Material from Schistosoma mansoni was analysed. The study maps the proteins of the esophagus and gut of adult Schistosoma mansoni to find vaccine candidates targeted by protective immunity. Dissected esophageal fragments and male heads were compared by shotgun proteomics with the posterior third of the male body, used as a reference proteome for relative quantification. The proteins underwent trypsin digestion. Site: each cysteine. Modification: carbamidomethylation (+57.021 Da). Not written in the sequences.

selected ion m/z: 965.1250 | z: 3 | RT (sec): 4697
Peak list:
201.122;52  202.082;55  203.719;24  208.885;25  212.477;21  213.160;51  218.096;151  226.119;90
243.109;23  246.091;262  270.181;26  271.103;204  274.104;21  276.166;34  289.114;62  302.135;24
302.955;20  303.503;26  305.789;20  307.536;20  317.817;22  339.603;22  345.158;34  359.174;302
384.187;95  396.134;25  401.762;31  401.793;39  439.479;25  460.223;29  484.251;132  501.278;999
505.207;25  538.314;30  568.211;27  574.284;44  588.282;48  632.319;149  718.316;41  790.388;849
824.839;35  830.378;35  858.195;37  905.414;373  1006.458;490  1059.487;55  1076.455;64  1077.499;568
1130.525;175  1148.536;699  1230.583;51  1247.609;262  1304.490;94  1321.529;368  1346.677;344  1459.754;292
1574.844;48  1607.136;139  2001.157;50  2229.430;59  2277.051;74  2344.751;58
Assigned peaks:
276.166,y2
501.278,y4
632.319,y5
790.388,y7
905.414,y8
1006.458,y9
1077.499,y10
1148.536,y11
1247.609,y12
1346.677,y13
1459.754,y14
246.091,b2
359.174,b3
460.223,b4
588.282,b6
830.378,b8
1321.529,b12
484.251,y4-NH3
1059.487,y10-H2O
1130.525,y11-H2O
1230.583,y12-NH3
218.096,a2
213.160,int(LV)
226.119,int(PQ)
243.109,int(NQ)
270.181,int(VVA)
274.104,int(TDG)
345.158,int(CAI)
Candidates: {"NMITGANQMECAILVVAATDGTMPQTR": "99%"}
Chemical formula: C118H201N35O41S4; Theoretical neutral mass: 2892.3602 Da; Precursor mass error: -2.4 ppm; Intensity explained: 81%; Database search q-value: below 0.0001; Taxon: Schistosoma mansoni; Measured neutral mass: 2892.353 Da